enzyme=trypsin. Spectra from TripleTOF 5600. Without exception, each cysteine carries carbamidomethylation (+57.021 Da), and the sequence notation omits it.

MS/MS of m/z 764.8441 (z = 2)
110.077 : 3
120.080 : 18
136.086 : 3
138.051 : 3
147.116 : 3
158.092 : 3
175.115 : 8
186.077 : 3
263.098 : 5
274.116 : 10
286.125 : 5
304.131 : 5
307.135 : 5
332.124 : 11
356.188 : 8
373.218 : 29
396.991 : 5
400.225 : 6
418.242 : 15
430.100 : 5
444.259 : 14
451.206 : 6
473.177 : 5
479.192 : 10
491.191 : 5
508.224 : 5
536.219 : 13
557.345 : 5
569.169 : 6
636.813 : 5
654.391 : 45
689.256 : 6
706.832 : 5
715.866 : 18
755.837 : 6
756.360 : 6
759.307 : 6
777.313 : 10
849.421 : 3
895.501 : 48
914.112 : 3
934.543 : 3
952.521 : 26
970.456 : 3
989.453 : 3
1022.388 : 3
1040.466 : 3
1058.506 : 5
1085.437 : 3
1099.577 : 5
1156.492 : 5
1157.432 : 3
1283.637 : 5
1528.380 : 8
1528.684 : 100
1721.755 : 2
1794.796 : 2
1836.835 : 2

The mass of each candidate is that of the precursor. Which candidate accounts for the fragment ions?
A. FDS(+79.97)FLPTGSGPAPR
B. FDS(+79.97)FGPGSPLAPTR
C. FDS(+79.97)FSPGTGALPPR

B
Matching b and y ions: 4 for A, 11 for B and 4 for C.

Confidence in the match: firm
Ions assigned: 373.22 y3+, 444.26 y4+, 557.35 y5+, 654.39 y6+, 895.50 y9+, 952.52 y10+, 1099.58 y11+, 263.10 b2+, 430.10 b3+, 1085.44 b10+, 1156.49 b11+, 158.09 y1-NH3+, 356.19 y3-NH3+, 1283.64 y13-H3PO4+, 332.12 b3-H3PO4+, 479.19 b4-H3PO4+, 536.22 b5-H3PO4+, 777.31 b8-H3PO4+, 1058.51 b11-H3PO4+, 715.87 precursor-H3PO4++, 755.84 precursor-H2O++, 1528.68 precursor+, 120.08 immonium F